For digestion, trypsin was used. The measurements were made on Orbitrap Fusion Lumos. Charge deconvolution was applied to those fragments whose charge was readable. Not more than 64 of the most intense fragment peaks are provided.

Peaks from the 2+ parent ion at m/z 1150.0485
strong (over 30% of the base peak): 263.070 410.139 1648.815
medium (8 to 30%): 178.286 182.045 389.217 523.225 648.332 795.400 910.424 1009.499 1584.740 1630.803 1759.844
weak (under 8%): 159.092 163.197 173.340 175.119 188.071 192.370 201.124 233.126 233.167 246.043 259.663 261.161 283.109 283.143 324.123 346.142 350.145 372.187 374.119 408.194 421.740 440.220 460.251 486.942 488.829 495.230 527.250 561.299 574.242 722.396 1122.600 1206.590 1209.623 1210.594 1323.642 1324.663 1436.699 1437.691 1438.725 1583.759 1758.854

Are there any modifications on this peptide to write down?
Yes: oxidation on M2.

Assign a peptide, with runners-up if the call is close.
DM[Oxidation]FLQPDLNSLVDFSTANQK
ID confidence: near certain

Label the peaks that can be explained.
- 201.124: int(SL)
- 233.167: int(FL-CO)
- 261.161: int(FL)
- 263.070: b2
- 346.142: b3-CH4SO
- 372.187: y3-NH3
- 389.217: y3
- 408.194: int(M[Oxidation]FL)
- 410.139: b3
- 460.251: y4
- 495.230: a4
- 523.225: b4
- 527.250: int(PDLNS)
- 561.299: y5
- 648.332: y6
- 795.400: y7
- 910.424: y8
- 1009.499: y9
- 1122.600: y10
- 1209.623: y11
- 1323.642: y12
- 1630.803: y15-H2O
- 1648.815: y15
- 1758.854: y16-H2O
- 1759.844: y16-NH3

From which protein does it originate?
Myb-binding protein 1A (Mybbp1a, Q7TPV4), residues 410 to 429.

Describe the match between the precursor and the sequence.
theoretical_mz=1150.0492; error=-0.6 ppm.

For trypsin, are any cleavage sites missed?
No missed cleavages.